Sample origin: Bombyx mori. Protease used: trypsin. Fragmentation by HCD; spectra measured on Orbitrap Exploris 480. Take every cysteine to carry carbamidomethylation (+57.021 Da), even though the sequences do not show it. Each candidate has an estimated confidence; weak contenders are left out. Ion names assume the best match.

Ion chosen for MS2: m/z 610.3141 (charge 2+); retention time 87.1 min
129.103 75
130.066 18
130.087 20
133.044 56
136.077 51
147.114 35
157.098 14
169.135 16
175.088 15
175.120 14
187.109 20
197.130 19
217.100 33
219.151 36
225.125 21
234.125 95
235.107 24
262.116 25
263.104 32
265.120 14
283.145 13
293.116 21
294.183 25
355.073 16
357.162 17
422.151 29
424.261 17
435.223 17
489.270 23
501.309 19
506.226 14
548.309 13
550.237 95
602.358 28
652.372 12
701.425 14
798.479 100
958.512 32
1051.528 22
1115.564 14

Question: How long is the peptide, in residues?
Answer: 10 residues.

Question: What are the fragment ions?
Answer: 147.11 = y1, 489.27 = y4, 602.36 = y5, 701.43 = y6, 798.48 = y7, 958.51 = y8, 422.15 = b3, 129.10 = y1-H2O, 130.09 = y1-NH3, 234.13 = a2, 357.16 = internal CPV, 424.26 = internal PVLN, 652.37 = internal PVLNLD, 133.04 = immonium C(cam)

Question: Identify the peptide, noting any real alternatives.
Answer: NFCPVLNLDK (confidence 99%)

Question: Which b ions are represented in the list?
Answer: b3.

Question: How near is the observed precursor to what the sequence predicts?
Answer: m/z (calc) = 610.3106; error = +5.7 ppm.

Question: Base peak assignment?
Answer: The peak at m/z 798.479 comes from y7, that is, the last 7 residues (PVLNLDK), charge 1+.